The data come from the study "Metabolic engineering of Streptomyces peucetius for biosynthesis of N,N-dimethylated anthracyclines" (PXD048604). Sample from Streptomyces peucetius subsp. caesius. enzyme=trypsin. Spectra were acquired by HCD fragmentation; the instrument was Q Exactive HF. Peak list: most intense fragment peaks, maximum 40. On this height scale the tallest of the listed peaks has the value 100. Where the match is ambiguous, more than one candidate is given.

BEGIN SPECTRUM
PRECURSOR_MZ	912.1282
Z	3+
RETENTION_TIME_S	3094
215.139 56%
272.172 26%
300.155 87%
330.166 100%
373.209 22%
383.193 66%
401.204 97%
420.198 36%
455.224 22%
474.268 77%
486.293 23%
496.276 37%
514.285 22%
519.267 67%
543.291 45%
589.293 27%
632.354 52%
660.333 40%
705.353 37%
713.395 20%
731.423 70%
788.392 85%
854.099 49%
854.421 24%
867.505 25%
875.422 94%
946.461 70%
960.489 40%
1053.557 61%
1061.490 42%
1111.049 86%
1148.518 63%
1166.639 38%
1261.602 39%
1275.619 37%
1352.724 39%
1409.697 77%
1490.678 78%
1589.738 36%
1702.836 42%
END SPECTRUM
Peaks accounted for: 474.268: y4; 589.293: y5; 660.333: y6; 788.392: y8; 875.422: y9; 946.461: y10; 1061.490: y11; 1148.518: y12; 1261.602: y13; 1490.678: y16; 1589.738: y17; 1702.836: y18; 1111.049: y24^2+; 215.139: b2; 330.166: b3; 401.204: b4; 514.285: b5; 383.193: b4-18; 496.276: b5-18; 373.209: a4; 486.293: a5; 300.155: internal LDA; 420.198: internal PGAGH; 519.267: internal PGAGHV
Best hit: TLDALPGAGHVLVGGDLSDASGAADVAER, near certain
Elemental formula: C115H188N34O43; Calculated mass: 2733.3570 Da; Share of listed intensity explained: 68%; Cleavages seen: 16 of 28; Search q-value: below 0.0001; Residues the ladder does not order: T1-L2, P6-V11, G14-D16, G22-A23, V26-R29